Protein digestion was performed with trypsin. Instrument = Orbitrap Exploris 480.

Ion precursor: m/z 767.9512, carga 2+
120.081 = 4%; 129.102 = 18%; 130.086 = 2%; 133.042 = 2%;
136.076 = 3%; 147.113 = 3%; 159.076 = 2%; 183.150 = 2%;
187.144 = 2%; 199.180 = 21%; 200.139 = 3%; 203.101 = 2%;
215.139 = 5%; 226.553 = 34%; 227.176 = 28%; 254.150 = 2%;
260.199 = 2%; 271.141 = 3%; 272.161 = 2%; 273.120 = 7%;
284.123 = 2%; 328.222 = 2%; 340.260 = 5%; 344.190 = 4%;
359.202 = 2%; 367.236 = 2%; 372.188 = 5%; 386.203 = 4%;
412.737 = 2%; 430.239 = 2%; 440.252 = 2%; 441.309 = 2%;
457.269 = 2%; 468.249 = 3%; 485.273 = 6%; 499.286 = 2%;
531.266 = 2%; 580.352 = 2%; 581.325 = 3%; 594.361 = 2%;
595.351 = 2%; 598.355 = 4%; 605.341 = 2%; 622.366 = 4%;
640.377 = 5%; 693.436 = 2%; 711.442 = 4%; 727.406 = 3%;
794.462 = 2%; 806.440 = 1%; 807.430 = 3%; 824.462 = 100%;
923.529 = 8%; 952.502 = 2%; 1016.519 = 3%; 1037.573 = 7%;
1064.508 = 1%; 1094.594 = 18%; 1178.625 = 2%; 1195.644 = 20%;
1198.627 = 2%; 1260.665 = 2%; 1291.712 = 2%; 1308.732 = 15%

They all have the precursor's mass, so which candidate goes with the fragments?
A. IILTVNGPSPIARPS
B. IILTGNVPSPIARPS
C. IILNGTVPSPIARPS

(B)

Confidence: almost certain
Peak assignments:
- internal TG, 159.076
- internal LT-CO, 187.144
- a2, 199.180
- y2, 203.101
- internal LT, 215.139
- b2, 227.176
- internal LTG-H2O, 254.150
- internal GNV, 271.141
- internal LTG, 272.161
- internal TGN, 273.120
- internal ILT, 328.222
- b3, 340.260
- y3, 359.202
- internal TGNV, 372.188
- internal LTGN, 386.203
- y8 2+, 412.737
- y4, 430.239
- b4, 441.309
- b6-H2O, 594.361
- b6-NH3, 595.351
- y6-H2O, 622.366
- y6, 640.377
- b7-H2O, 693.436
- b7, 711.442
- y7, 727.406
- y8-H2O, 806.440
- y8-NH3, 807.430
- y8, 824.462
- y9, 923.529
- y10, 1037.573
- y11, 1094.594
- y12-NH3, 1178.625
- y12, 1195.644
- y13-NH3, 1291.712
- y13, 1308.732